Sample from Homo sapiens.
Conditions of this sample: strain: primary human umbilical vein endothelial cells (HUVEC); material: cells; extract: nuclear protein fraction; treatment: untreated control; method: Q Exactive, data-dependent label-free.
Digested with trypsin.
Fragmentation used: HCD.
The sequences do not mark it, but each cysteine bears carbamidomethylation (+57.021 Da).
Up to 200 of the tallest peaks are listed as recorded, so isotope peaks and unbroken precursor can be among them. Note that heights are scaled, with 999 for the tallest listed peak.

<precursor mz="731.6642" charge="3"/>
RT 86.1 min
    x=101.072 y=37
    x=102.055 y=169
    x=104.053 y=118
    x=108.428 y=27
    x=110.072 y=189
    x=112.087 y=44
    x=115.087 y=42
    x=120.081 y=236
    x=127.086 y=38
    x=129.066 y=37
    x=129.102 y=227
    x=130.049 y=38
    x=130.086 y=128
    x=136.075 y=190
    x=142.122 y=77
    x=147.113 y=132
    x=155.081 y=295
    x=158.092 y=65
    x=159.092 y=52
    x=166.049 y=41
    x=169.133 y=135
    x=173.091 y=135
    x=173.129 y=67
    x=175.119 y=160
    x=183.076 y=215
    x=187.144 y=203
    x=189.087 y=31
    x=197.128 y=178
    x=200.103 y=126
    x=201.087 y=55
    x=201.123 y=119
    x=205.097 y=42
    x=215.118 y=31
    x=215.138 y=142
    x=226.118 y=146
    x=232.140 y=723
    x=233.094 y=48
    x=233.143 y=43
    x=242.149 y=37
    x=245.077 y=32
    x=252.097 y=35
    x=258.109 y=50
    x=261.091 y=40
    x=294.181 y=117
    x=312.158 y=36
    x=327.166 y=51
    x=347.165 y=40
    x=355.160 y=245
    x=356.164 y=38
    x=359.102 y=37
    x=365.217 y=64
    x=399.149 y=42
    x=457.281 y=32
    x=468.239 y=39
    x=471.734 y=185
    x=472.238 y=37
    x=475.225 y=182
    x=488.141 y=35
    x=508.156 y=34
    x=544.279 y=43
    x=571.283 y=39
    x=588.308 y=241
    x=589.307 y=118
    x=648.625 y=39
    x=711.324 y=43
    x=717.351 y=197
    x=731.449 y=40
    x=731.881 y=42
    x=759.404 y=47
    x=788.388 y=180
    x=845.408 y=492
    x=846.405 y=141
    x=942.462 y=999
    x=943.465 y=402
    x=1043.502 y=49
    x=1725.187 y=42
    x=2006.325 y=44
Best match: ITAEDCTMEVTPGAEIQDGR, almost certain
Molecular formula: C88H145N25O36S2
Calculated monoisotopic mass: 2191.9725 Da
Mass error: -0.8 ppm
Observed mass: 2191.971 Da
Order taken from the database: I1-T2, A3-V10
Fragment ions: immonium Q (101.07) | immonium E (102.06) | immonium M (104.05) | immonium R-NH3 (112.09) | internal PG-CO (127.09) | internal GA (129.07) | internal PG (155.08) | y1-NH3 (158.09) | internal TA (173.09) | internal VT-CO (173.13) | y1 (175.12) | internal AE-H2O (183.08) | a2 (187.14) | b2-H2O (197.13) | internal AE (201.09) | internal VT (201.12) | b2 (215.14) | internal PGA (226.12) | y2 (232.14) | internal TM (233.09) | y2 M+1 (233.14) | internal IQ (242.15) | internal ED (245.08) | internal GAE (258.11) | internal ME (261.09) | internal TPGA (327.17) | y3 (347.17) | internal PGAE (355.16) | internal PGAE M+1 (356.16) | y9²⁺ (471.73) | y9²⁺ M+1 (472.24) | y4 (475.23) | y5-NH3 (571.28) | y5 (588.31) | y5 M+1 (589.31) | y6 (717.35) | y7 (788.39) | y8 (845.41) | y8 M+1 (846.41) | y9 (942.46) | y9 M+1 (943.47) | y10 (1043.50)